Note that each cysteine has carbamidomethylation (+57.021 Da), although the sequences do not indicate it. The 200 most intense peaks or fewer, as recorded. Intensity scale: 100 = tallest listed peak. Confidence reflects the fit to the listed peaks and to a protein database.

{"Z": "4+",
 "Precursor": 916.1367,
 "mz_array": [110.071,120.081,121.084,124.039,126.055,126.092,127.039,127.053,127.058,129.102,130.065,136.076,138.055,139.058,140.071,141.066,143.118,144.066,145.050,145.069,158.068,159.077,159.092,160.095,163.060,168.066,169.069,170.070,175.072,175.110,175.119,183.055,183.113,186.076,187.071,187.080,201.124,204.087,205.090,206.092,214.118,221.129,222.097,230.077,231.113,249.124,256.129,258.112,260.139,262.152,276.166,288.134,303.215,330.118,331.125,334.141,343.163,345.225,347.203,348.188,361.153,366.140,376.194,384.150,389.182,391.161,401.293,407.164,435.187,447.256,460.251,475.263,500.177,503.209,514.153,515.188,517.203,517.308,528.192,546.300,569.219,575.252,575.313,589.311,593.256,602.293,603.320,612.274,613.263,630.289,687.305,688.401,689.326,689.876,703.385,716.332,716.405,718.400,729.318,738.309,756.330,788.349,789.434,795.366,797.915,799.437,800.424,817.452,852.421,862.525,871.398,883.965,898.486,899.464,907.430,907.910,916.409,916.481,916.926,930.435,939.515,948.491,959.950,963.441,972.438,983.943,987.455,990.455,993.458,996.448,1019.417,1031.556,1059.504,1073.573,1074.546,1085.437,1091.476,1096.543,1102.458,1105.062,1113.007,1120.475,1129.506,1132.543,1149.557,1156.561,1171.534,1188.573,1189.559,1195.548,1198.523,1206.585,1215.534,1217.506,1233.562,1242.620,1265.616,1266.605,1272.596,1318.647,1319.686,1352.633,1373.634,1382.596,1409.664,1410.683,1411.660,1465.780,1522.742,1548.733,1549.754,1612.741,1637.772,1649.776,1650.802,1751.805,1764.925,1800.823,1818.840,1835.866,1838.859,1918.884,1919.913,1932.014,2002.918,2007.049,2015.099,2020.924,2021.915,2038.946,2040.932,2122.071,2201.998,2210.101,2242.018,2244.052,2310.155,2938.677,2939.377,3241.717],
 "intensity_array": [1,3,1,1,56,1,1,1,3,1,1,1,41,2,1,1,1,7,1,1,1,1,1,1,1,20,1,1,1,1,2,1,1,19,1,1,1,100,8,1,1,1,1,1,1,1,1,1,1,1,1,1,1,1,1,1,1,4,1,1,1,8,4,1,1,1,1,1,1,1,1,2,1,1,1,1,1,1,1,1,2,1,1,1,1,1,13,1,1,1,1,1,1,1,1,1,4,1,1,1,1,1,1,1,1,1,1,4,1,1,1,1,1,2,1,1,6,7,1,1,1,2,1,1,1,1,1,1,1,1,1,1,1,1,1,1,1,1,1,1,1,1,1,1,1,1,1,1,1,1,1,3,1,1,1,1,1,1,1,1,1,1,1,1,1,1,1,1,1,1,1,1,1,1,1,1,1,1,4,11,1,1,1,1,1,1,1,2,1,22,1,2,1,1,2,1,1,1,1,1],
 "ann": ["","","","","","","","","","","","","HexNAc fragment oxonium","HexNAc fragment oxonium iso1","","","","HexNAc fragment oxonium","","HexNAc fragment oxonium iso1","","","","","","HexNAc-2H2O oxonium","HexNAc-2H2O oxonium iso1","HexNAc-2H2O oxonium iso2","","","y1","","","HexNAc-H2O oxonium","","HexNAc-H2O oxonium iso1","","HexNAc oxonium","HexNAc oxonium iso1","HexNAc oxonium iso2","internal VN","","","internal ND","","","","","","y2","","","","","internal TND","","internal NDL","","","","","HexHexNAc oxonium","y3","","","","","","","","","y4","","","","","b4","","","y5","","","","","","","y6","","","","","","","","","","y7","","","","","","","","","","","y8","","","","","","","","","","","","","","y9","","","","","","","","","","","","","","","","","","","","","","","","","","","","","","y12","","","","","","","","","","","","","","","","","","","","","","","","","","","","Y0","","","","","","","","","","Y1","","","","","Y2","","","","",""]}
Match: WTNDLGSN[+1825.6610]MTIGAVNSR
Assignment confidence: 0.90
Runners-up: n/a
Monoisotopic mass: 3660.5242 Da
Matched intensity: 64%
Bonds covered: 11 of 16
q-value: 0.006
Source protein: Avidin (AVD, P02701)
Protein positions: 34-50
Organism: Gallus gallus
Precursor neutral mass: 3660.518 Da
Order not shown by the fragments: W1-D4, G6-N8

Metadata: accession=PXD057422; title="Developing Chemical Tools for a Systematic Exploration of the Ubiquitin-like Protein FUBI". Sample source (organism): Homo sapiens. The sample: strain: HEK293T; material: cell lysate pulldown; extract: neutravidin affinity pulldown. The protease here was trypsin. The mass spectrometer was Orbitrap Exploris 480. These are deconvoluted peaks, so an ion of higher charge, the precursor included, can appear at its 1+ m/z.